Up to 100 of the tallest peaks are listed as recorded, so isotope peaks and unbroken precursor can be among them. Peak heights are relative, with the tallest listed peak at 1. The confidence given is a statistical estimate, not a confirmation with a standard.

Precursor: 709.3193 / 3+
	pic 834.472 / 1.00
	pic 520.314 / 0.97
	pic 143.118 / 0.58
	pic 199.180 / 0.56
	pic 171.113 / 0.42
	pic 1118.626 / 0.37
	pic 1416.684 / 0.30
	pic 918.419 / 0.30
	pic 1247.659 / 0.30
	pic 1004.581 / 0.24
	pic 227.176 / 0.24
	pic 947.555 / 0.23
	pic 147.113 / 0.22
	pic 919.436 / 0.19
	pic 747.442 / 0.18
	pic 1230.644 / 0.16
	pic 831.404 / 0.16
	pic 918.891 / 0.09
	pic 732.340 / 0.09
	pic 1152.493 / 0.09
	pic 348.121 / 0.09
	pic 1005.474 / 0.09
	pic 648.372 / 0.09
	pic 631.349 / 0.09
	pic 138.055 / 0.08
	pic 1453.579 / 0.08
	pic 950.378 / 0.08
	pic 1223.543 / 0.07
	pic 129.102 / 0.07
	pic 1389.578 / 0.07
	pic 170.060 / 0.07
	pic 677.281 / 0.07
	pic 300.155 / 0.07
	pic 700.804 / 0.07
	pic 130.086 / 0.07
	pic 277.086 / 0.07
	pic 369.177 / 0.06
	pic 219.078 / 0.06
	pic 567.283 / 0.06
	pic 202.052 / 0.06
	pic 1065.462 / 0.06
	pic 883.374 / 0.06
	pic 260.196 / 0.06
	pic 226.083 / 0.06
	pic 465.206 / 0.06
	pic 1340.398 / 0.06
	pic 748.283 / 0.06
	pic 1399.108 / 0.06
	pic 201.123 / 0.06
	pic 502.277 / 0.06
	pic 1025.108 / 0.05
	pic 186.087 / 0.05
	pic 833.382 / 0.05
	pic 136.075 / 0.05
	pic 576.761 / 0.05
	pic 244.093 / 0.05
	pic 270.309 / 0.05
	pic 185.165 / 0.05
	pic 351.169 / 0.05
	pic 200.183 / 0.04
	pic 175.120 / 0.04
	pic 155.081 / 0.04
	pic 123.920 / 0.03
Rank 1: IIAM(ox)EVDDASM(ox)SVDDHFAK, 0.99
Elemental formula: C89H140N22O34S2 | Calculated monoisotopic mass: 2124.9344 Da | Mass error: +0.8 ppm | Bonds covered: 10 of 18 | Residues the ladder does not order: A3-V6, H16-A18
Fragment ions:
129.10,y1-H2O
130.09,y1-NH3
147.11,y1
199.18,a2
200.18,a2 13C
201.12,y2-NH3
227.18,b2
300.16,y5-H2O 2+
348.12,internal AM(ox)E
502.28,y4
576.76,y10 2+
732.34,y6
831.40,y7
918.42,y8
950.38,y17 2+
1065.46,y9
1152.49,y10
1223.54,y11
1453.58,y13

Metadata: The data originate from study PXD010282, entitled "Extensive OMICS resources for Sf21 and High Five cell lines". The study covers Spodoptera frugiperda and Trichoplusia ni. Experimental condition: strain: High Five; material: cells; extract: tryptic peptides, high pH reversed-phase prefractionated; method: MaxQuant Andromeda peak list, HCD FTMS. Proteins were subjected to digestion with trypsin. Peaks come from MaxQuant's processed lists, in which most multiply charged fragments are given as 1+.